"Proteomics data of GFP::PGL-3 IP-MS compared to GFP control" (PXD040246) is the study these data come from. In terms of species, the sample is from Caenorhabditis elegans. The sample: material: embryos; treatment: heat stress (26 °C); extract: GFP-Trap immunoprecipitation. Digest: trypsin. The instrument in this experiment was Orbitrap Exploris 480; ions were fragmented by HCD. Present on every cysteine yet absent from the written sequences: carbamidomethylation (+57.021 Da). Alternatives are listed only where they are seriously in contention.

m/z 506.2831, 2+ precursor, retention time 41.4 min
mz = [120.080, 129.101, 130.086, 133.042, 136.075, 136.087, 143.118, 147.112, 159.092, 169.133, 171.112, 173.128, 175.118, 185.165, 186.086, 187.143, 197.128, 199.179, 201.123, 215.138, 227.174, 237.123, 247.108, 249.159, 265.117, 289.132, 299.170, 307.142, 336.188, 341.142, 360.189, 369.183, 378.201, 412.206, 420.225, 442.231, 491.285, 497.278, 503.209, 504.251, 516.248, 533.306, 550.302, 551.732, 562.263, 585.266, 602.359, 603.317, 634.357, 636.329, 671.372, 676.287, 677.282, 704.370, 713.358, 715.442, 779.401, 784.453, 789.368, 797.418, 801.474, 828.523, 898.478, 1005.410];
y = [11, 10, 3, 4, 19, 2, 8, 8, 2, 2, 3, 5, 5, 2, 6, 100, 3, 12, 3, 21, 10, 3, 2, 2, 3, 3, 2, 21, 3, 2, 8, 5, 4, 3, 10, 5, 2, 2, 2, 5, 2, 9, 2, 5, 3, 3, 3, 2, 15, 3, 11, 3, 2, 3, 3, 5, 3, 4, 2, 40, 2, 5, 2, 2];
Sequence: TLYTLLCK [confident, 99%]
Mods: only the fixed ones
Chemical formula: C46H78N10O13S
Monoisotopic mass: 1010.5471 Da
Error: +4.5 ppm
Backbone bonds with an ion: 6 of 7
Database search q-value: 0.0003
From protein: Proteasome activator complex subunit 4 (C14C10.5, Q17971)
Taxon: Caenorhabditis elegans
Fragment assignments: 187.143 a2, 797.418 y6, 307.142 y2, 215.138 b2, 136.075 imm. Y, 634.357 y5, 199.179 int(LL-CO), 129.101 y1-H2O, 420.225 y3, 227.174 int(LL), 533.306 y4, 360.189 b3-H2O, 147.112 y1, 133.042 imm. C(cam), 378.201 b3, 779.401 y6-H2O, 237.123 int(YT-CO), 130.086 y1-NH3, 197.128 b2-H2O, 289.132 y2-H2O, 265.117 int(YT), 247.108 int(YT-H2O), 491.285 int(LYTL), 497.278 precursor-H2O++